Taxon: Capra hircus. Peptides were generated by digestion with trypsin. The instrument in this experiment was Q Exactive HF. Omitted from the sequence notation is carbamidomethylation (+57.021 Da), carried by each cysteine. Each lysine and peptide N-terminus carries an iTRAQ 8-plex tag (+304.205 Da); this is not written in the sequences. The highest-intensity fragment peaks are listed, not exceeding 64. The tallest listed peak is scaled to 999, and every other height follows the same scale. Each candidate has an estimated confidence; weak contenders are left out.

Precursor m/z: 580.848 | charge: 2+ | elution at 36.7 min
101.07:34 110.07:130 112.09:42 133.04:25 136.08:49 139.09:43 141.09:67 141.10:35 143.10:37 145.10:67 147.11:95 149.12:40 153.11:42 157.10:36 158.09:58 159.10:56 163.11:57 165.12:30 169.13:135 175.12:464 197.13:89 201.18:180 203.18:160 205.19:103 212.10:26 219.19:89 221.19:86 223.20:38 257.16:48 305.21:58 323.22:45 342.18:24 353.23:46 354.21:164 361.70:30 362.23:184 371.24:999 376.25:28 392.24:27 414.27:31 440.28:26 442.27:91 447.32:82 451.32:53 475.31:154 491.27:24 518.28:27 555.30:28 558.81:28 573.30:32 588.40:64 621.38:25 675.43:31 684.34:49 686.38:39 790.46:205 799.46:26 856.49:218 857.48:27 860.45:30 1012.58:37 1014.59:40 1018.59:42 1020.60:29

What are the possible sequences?
GLLSDPVR - 99%

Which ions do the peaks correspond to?
175.12 (y1+ +R) | 371.24 (y3+ +PV) | 573.30 (y5+ +SD) | 686.38 (y6+ +L) | 799.46 (y7+ +L) | 362.23 (b1+ +G) | 475.31 (b2+ +L) | 588.40 (b3+ +L) | 675.43 (b4+ +S) | 790.46 (b5+ +D) | 158.09 (y1-NH3+) | 257.16 (y2-NH3+) | 353.23 (y3-H2O+) | 354.21 (y3-NH3+) | 447.32 (a2+) | 169.13 (int PV-CO) | 197.13 (int PV) | 112.09 (imm R-NH3)

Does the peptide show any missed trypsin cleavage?
There are none.

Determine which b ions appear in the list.
b1, b2, b3, b4 and b5.

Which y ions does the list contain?
y1, y3, y5, y6 and y7.